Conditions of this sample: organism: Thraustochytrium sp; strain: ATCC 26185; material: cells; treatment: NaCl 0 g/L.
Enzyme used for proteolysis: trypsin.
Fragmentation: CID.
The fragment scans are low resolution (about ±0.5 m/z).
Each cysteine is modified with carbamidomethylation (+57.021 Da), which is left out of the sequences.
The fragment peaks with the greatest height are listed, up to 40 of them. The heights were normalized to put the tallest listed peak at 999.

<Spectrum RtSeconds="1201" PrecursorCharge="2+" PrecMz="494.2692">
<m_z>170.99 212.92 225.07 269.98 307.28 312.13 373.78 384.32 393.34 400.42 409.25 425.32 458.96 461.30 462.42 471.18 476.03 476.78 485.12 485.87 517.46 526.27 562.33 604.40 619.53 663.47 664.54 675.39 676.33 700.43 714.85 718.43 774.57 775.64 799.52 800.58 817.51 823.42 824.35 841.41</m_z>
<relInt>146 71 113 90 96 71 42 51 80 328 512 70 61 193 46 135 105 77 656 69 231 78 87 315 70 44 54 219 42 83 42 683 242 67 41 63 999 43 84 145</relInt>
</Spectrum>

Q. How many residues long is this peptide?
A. 9 residues.

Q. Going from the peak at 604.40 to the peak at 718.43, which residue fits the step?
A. Here the gap is 114.03, a match for asparagine (N) with its residue mass of 114.04.

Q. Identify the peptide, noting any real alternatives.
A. AVVNSPLCK (very high, 99%)

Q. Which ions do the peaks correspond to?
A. [(170.99, "b2"), (269.98, "b3"), (307.28, "y2"), (384.32, "b4"), (400.42, "y7-H2O(2+)"), (409.25, "y7(2+)"), (458.96, "y8(2+)"), (471.18, "b5"), (485.12, "precursor-H2O(2+)"), (517.46, "y4"), (604.40, "y5"), (663.47, "b7-H2O"), (664.54, "b7-NH3"), (700.43, "y6-H2O"), (718.43, "y6"), (799.52, "y7-H2O"), (800.58, "y7-NH3"), (817.51, "y7"), (823.42, "b8-H2O"), (824.35, "b8-NH3"), (841.41, "b8")]

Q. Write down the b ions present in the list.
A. b2, b3, b4, b5 and b8.

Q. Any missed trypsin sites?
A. Zero missed sites.